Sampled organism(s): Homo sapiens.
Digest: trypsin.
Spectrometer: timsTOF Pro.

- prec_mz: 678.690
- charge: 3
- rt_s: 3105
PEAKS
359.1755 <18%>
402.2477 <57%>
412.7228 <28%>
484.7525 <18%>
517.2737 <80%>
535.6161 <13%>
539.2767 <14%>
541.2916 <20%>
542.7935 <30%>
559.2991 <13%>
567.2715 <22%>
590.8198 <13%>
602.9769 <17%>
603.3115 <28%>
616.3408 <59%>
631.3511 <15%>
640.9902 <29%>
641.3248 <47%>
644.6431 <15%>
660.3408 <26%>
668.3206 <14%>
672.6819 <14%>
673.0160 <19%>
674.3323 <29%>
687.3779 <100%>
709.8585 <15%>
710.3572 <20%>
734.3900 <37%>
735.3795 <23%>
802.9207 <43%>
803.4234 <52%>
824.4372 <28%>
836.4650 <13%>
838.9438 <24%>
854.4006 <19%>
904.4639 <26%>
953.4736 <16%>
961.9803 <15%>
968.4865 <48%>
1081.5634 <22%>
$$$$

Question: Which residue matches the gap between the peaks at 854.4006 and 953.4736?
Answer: That is a gap of 99.0730, so it matches valine (V) (residue mass 99.0684).

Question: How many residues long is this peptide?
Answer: A total of 19 residues.

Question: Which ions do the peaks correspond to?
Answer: 402.2477 y4; 517.2737 y5 +N(+0.98); 616.3408 y6 +V; 687.3779 y7 +A; 824.4372 y8 +H; 412.7228 y8++; 968.4865 y10 +GS; 484.7525 y10++; 541.2916 y11++ +I; 590.8198 y12++ +V; 734.3900 y14++ +LC(+71.04); 802.9207 y15++ +H; 559.2991 y16+++ +A; 602.9769 y17+++ +M; 640.9902 y18+++ +N; 359.1755 b3 +INM; 567.2715 b5 +AH; 854.4006 b7 +LC(+71.04); 953.4736 b8 +V; 674.3323 b12++; 709.8585 b13++ +A; 539.2767 a5; 672.6819 prec-H2O+++; 673.0160 prec-NH3+++; 603.3115 y17+++ 13C; 641.3248 y18+++ 13C; 710.3572 b13++ 13C; 803.4234 y15++ 13C

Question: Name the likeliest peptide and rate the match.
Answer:
1. INMAHLC(+71.04)VIGSHAVN(+0.98)GVAR - secure, 99%